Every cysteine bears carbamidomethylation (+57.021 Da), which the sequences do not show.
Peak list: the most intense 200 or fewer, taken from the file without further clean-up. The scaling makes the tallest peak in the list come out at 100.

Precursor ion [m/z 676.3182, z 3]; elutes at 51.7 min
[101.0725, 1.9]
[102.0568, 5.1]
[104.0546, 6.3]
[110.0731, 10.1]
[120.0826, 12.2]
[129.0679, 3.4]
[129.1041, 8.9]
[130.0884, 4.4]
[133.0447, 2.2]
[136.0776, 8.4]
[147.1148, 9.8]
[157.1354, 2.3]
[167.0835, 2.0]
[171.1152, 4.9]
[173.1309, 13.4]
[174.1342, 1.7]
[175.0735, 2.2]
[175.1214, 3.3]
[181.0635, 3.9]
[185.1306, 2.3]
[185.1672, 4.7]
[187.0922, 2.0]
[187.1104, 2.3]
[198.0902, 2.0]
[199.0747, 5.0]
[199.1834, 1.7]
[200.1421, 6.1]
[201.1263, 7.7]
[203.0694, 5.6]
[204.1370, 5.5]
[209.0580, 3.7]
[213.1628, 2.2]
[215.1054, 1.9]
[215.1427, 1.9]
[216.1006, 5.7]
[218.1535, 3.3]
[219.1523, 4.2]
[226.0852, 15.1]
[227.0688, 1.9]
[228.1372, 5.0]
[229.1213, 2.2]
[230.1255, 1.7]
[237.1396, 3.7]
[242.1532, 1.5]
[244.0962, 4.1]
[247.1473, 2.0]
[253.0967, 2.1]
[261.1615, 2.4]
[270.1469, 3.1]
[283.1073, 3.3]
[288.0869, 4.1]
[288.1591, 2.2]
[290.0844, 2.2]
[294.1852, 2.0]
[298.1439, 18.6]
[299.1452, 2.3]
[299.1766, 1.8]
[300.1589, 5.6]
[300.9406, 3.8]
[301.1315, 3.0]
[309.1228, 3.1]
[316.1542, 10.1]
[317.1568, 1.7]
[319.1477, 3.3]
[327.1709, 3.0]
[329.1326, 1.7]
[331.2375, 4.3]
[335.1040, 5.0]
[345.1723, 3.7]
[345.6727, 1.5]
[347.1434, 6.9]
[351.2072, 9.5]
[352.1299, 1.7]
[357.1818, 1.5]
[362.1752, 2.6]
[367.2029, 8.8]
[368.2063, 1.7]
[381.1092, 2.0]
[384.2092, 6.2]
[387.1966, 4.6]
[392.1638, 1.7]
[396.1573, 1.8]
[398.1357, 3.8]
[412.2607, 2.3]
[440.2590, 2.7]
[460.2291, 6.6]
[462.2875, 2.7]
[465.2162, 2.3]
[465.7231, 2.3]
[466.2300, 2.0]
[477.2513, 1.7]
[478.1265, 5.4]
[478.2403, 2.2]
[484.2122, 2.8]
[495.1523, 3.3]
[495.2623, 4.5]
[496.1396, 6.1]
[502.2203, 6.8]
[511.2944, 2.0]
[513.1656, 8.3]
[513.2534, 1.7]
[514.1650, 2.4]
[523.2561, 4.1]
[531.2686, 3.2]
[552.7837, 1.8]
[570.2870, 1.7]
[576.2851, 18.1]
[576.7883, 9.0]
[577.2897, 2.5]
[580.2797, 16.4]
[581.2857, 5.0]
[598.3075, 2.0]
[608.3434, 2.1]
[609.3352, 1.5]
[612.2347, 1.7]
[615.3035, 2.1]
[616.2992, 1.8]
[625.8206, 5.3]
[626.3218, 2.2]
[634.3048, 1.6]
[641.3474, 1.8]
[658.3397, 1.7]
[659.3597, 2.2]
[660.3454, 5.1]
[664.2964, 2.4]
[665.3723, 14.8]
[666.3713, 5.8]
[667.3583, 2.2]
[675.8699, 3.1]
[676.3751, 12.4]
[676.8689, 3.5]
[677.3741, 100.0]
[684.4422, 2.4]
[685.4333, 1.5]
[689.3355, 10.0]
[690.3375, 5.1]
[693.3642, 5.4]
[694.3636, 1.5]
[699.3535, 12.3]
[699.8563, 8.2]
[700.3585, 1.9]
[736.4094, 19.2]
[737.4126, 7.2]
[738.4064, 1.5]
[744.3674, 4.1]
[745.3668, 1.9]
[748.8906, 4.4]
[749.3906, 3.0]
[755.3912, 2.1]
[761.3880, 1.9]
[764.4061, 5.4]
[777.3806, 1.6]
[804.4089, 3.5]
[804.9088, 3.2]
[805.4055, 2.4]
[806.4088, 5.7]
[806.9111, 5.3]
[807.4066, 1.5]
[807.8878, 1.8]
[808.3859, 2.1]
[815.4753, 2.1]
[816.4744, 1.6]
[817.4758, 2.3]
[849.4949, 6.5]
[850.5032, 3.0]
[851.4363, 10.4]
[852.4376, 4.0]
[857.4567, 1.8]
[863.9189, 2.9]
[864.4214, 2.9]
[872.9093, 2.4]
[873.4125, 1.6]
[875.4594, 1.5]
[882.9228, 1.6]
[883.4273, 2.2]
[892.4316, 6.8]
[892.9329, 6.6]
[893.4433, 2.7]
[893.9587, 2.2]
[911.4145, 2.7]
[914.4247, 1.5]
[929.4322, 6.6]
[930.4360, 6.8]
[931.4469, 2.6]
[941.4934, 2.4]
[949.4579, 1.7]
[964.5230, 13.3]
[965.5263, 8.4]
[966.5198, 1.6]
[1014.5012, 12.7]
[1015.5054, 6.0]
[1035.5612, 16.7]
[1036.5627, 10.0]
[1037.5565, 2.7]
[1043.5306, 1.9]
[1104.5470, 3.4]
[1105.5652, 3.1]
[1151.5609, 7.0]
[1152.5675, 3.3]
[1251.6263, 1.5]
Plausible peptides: {"ENGDDVFVH(ox)FSAIGGDGFK": 0.30}
Neutral mass: 2025.933 Da
Peak labels: 147.1148 -> y1+; 294.1852 -> y2+; 351.2072 -> y3+; 523.2561 -> y5+; 580.2797 -> y6+; 693.3642 -> y7+; 764.4061 -> y8+; 851.4363 -> y9+; 1151.5609 -> y11+; 576.2851 -> y11++; 625.8206 -> y12++; 699.3535 -> y13++; 748.8906 -> y14++; 806.4088 -> y15++; 863.9189 -> y16++; 892.4316 -> y17++; 949.4579 -> y18++; 244.0962 -> b2+; 129.1041 -> y1-H2O+; 130.0884 -> y1-NH3+; 883.4273 -> y17-H2O++; 226.0852 -> b2-H2O+; 227.0688 -> b2-NH3+; 283.1073 -> b3-H2O+; 398.1357 -> b4-H2O+; 513.1656 -> b5-H2O+; 612.2347 -> b6-H2O+; 102.0568 -> a1+; 216.1006 -> a2+; 228.1372 -> internal IGG; 242.1532 -> internal AIG; 288.0869 -> internal GDD; 299.1766 -> internal AIGG; 362.1752 -> internal DVF; 110.0731 -> imm H; 120.0826 -> imm F; 514.1650 -> b5-H2O+ isotope; 576.7883 -> y11++ isotope; 577.2897 -> y11++ 2nd isotope; 581.2857 -> y6+ isotope; 626.3218 -> y12++ isotope; 694.3636 -> y7+ isotope; 699.8563 -> y13++ isotope; 700.3585 -> y13++ 2nd isotope; 749.3906 -> y14++ isotope; 806.9111 -> y15++ isotope; 807.4066 -> y15++ 2nd isotope; 852.4376 -> y9+ isotope; 864.4214 -> y16++ isotope; 892.9329 -> y17++ isotope; 1152.5675 -> y11+ isotope

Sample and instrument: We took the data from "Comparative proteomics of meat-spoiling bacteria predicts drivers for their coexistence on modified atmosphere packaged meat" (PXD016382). The protease used was trypsin. MS instrument: Q Exactive HF-X | fragmentation: HCD.